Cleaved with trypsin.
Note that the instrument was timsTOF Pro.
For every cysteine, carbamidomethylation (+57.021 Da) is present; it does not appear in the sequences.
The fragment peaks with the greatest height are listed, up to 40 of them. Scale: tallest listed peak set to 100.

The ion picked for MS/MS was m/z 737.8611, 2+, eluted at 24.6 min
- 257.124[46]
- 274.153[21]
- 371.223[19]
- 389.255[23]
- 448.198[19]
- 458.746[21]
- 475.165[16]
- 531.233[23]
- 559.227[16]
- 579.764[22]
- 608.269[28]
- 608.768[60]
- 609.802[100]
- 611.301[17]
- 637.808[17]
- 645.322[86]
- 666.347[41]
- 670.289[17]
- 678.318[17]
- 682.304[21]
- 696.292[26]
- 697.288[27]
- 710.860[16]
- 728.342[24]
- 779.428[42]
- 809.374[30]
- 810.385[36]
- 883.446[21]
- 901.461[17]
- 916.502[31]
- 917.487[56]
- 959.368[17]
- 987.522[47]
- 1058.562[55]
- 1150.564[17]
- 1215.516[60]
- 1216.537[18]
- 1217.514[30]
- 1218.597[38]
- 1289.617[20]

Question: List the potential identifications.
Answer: GQACAAHIYNEIK
Estimated confidence: 99%
Runners-up: none in contention

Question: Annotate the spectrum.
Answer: 609.802 [y10^2] | 645.322 [y11^2] | 1215.516 [b11] | 1058.562 [y9] | 987.522 [y8] | 257.124 [b3] | 779.428 [y6] | 666.347 [y5] | 1218.597 [y10] | 916.502 [y7] | 809.374 [b8] | 608.269 [b11^2] | 696.292 [b7] | 531.233 [a6] | 458.746 [y7^2] | 1289.617 [y11] | 371.223 [y3-H2O] | 559.227 [b6]

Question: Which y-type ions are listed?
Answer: y5, y6, y7, y8, y9, y10 and y11.

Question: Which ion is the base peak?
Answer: m/z 609.802 represents y10^2, namely the last 10 residues (CAAHIYNEIK), charge 2+.